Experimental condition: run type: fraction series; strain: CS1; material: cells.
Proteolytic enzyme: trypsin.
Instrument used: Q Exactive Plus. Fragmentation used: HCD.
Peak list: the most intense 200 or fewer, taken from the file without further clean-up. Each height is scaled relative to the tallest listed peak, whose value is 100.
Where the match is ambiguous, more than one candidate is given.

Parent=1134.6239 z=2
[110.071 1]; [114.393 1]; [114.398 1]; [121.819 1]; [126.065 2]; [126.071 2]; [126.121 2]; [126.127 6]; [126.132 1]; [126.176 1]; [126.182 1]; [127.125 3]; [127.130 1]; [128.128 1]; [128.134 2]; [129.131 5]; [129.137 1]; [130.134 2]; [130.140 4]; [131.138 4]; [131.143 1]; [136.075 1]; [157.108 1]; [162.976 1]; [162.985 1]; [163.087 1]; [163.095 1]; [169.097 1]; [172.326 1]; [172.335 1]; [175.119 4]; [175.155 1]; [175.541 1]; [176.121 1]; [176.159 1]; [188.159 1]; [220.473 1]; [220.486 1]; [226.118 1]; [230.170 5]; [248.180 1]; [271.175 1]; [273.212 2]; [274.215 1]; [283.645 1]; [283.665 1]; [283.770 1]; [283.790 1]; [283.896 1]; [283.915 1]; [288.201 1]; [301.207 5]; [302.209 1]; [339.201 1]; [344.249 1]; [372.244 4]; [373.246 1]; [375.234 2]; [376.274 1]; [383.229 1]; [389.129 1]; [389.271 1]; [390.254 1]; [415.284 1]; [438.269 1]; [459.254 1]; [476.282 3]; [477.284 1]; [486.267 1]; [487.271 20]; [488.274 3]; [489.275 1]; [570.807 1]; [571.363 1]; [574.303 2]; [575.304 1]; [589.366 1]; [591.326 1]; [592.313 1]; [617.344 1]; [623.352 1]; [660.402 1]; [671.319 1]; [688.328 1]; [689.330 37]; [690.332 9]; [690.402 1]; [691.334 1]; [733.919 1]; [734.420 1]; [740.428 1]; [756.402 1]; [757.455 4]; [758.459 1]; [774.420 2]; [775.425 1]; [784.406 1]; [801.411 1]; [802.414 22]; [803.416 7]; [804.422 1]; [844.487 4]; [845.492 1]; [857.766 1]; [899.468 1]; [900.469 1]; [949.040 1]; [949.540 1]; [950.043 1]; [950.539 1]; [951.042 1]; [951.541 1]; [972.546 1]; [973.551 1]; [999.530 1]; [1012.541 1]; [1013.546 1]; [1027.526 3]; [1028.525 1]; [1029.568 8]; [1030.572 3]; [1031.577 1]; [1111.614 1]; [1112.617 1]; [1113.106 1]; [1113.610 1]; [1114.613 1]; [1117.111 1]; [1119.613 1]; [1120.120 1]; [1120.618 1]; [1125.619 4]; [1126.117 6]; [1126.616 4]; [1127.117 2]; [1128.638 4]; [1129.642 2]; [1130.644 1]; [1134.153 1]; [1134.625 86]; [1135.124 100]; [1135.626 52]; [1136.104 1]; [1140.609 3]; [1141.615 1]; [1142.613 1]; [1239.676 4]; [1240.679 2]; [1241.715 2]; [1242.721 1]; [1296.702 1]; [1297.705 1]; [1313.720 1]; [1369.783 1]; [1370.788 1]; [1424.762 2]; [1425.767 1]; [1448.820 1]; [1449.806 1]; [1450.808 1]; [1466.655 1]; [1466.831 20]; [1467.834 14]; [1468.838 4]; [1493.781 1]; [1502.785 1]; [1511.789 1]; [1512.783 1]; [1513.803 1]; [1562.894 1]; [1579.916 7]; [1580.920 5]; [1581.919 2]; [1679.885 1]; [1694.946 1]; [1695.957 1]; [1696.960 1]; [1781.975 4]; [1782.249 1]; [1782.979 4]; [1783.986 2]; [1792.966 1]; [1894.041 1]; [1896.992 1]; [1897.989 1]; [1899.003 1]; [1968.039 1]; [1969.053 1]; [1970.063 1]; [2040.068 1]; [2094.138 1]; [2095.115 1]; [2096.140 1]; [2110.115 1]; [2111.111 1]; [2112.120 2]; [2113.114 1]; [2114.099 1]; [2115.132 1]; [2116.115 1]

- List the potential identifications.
  (+229.16)-AADSDIPQIVGQSPAITSLR
How sure: 0.99
Alternative assignments: none close

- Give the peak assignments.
  tag reporter = 126.121; tag reporter = 126.127; tag reporter = 126.132; tag reporter = 127.125; tag reporter = 127.130; tag reporter = 128.128; tag reporter = 128.134; tag reporter = 129.131; tag reporter = 129.137; tag reporter = 130.134; tag reporter = 130.140; tag reporter = 131.138; tag reporter = 131.143; y1-H2O = 157.108; int. PA = 169.097; y1 = 175.119; y1 isotope = 176.121; int. PQ = 226.118; whole tag = 230.170; y2-NH3 = 271.175; a1 = 273.212; a1 isotope = 274.215; y2 = 288.201; b1 = 301.207; b1 isotope = 302.209; int. IPQ = 339.201; a2 = 344.249; b2 = 372.244; b2 isotope = 373.246; y3 = 375.234; int. PAIT = 383.229; int. ADSD = 389.129; int. PQIV = 438.269; y4-NH3 = 459.254; y4 = 476.282; y4 isotope = 477.284; b3 = 487.271; b3 isotope = 488.274; b3 2nd isotope = 489.275; b4 = 574.303; b4 isotope = 575.304; y5 = 589.366; int. PQIVGQ = 623.352; y6 = 660.402; b5-H2O = 671.319; b5 = 689.330; b5 isotope = 690.332; b5 2nd isotope = 691.334; y14++ = 733.919; y14++ isotope = 734.420; y7-NH3 = 740.428; y7 = 757.455; y7 isotope = 758.459; a6 = 774.420; a6 isotope = 775.425; b6-H2O = 784.406; b6 = 802.414; b6 isotope = 803.416; b6 2nd isotope = 804.422; y8 = 844.487; y8 isotope = 845.492; b7 = 899.468; b7 isotope = 900.469; y9 = 972.546; y9 isotope = 973.551; a8 = 999.530; y10-NH3 = 1012.541; y10-NH3 isotope = 1013.546; b8 = 1027.526; b8 isotope = 1028.525; y10 = 1029.568; y10 isotope = 1030.572; y10 2nd isotope = 1031.577; y11-NH3 = 1111.614; a9 = 1112.617; prec-H2O++ = 1125.619; prec-NH3++ = 1126.117; prec-NH3++ isotope = 1126.616; prec-NH3++ 2nd isotope = 1127.117; y11 = 1128.638; y11 isotope = 1129.642; y11 2nd isotope = 1130.644; prec++ = 1134.625; prec++ isotope = 1135.124; prec++ 2nd isotope = 1135.626; b9 = 1140.609; b9 isotope = 1141.615; b9 2nd isotope = 1142.613; b10 = 1239.676; b10 isotope = 1240.679; y12 = 1241.715; y12 isotope = 1242.721; b11 = 1296.702; b11 isotope = 1297.705; y13 = 1369.783; y13 isotope = 1370.788; b12 = 1424.762; b12 isotope = 1425.767; y14-H2O = 1448.820; y14-NH3 = 1449.806; y14-NH3 isotope = 1450.808; y14 = 1466.831; y14 isotope = 1467.834; y14 2nd isotope = 1468.838; b13-H2O = 1493.781; b13 = 1511.789; b13 isotope = 1512.783; y15-NH3 = 1562.894; y15 = 1579.916; y15 isotope = 1580.920; y15 2nd isotope = 1581.919; b15 = 1679.885; y16 = 1694.946; y16 isotope = 1695.957; y16 2nd isotope = 1696.960; y17 = 1781.975; y17 isotope = 1782.979; y17 2nd isotope = 1783.986; b16 = 1792.966; y18 = 1896.992; y18 isotope = 1897.989; y18 2nd isotope = 1899.003; y19 = 1968.039; y19 isotope = 1969.053; y19 2nd isotope = 1970.063; b19 = 2094.138

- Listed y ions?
  y1, y2, y3, y4, y5, y6, y7, y8, y9, y10, y11, y12, y13, y14, y15, y16, y17, y18 and y19.

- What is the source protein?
  Sigma-54-dependent Fis family transcriptional regulator (E8L03_15905, A0ABX6NIA7), residues 136 to 155 (other genes whose proteins hold it: 1).